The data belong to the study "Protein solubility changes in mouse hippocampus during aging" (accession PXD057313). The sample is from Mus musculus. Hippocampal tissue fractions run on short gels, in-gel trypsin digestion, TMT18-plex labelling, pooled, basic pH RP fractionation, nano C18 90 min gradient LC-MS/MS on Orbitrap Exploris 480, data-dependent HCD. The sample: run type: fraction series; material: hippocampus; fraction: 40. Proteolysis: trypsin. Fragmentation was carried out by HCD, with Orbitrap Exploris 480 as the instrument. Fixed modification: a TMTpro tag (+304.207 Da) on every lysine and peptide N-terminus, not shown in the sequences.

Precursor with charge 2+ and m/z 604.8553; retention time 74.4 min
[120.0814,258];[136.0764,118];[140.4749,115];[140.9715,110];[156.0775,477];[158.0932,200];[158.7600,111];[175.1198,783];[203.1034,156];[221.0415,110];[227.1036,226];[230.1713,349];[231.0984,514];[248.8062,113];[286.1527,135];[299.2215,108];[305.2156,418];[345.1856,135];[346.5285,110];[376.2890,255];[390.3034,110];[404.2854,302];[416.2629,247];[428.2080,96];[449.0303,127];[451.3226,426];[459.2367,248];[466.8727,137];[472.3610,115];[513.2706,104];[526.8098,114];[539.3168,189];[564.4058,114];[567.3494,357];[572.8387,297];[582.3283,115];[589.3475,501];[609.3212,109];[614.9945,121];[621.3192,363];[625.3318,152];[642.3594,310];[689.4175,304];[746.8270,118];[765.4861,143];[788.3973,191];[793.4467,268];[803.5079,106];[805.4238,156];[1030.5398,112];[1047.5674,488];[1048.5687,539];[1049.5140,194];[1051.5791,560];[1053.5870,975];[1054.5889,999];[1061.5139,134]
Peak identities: 175.1198 (y1), 416.2629 (y3), 642.3594 (y5), 805.4238 (y6), 404.2854 (b1), 567.3494 (b2), 793.4467 (b4), 158.0932 (y1-NH3), 286.1527 (y2-NH3), 625.3318 (y5-NH3), 788.3973 (y6-NH3), 376.2890 (a1), 136.0764 (Imm-Y), 305.2156 (whole tag)
Candidate sequences: {"VYPELQR": "85%", "anything else": "15%"}
Chemical formula: C49[13C]7H90N12[15N]2O15; Calculated monoisotopic mass: 1207.6886 Da; Mass error: +6.2 ppm; Bond coverage: 4 of 6; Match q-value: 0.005; Protein match: Focadhesin (Focad, A2AKG8); Location: 557-563; Organism: Mus musculus; Observed mass: 1207.696 Da